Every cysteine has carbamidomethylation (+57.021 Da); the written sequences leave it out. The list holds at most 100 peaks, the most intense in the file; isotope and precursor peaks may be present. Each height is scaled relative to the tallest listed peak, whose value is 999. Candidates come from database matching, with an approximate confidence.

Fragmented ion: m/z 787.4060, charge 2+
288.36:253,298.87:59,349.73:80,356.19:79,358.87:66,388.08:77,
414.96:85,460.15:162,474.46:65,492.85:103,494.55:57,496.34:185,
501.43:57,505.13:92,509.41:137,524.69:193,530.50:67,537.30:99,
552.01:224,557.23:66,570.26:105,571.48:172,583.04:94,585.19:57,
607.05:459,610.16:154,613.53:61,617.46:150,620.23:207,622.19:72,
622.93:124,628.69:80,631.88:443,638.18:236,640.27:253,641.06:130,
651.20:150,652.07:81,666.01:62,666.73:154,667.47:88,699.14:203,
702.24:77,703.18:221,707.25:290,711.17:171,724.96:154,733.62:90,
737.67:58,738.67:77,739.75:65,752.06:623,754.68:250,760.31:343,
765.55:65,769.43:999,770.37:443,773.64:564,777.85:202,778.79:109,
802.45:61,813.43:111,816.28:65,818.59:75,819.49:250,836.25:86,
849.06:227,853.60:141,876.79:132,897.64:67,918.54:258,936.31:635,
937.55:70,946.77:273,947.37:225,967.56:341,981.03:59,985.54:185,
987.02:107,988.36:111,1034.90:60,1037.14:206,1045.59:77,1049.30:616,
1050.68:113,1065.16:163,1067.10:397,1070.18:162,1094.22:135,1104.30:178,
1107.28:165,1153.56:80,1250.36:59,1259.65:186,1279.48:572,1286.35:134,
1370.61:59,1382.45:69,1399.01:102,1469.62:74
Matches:
  FFTELSQNFGDIR (confidence 99%)
Modifications: none
Formula: C72H104N18O22
Error: +25.5 ppm
Matched intensity: 26%
Bond coverage: 7 of 12
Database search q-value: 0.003
Measured neutral mass: 1572.797 Da
Fragment ions: 460.15 y4+; 607.05 y5+; 849.06 y7+; 936.31 y8+; 1049.30 y9+; 1279.48 y11+; 640.27 y11++; 638.18 b5+; 967.56 b8+; 1286.35 b11+; 703.18 y6-H2O+; 620.23 b5-H2O+; 707.25 b6-H2O+; 836.25 b7-NH3+; 1382.45 b12-NH3+; 610.16 a5+

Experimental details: The sample under study is from Oryza sativa. Sample conditions: material: undifferentiated cultured cells; extract: tryptic digest; fraction: SCX fraction 5. The proteins were cleaved with trypsin. Acquisition was done on LTQ Orbitrap. Fragments were measured at unit resolution, so match them within 0.5 m/z.